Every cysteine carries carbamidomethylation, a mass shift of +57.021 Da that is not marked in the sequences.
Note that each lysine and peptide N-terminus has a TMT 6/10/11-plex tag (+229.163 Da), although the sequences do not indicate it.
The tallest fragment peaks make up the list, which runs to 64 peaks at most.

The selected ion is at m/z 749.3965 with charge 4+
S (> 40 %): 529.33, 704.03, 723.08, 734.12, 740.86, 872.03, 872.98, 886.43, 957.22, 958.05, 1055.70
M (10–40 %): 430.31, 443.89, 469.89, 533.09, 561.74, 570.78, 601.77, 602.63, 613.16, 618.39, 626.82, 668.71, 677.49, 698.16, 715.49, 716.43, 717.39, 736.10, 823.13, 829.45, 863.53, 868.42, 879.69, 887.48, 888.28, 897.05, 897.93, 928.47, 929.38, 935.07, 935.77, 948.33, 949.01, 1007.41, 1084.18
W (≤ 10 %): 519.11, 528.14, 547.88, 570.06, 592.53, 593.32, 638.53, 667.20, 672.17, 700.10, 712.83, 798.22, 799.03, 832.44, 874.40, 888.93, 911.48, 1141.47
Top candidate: TVVWNGPVGIFEIEPFNQGTQAIAR + a sodium ion in place of a proton (+21.982 Da) (site open)
Confidence: fairly high, 90%
Neutral mass: 2993.557 Da
Peak identities:
ion	m/z
y_17^2	957.22
b_3	529.33
y_15^2	872.03
y_13^2	734.12
b_6	886.43
y_11^2	601.77
b_14^2	897.05
b_4	715.49
b_5	829.45
b_6 13C	887.48
b_2 or y_4	430.31
y_7	716.43
y_16^2	928.47
y_12^2	677.49
b_6-H2O	868.42

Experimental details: Sample from Paratrimastix pyriformis. The sample: material: cells; tmt channels: differential centrifugation subcellular fractions (LOPIT). The protease here was trypsin. Spectra were acquired by CID fragmentation; the instrument was Orbitrap Fusion. Expect fragment mass errors of up to 0.5 m/z.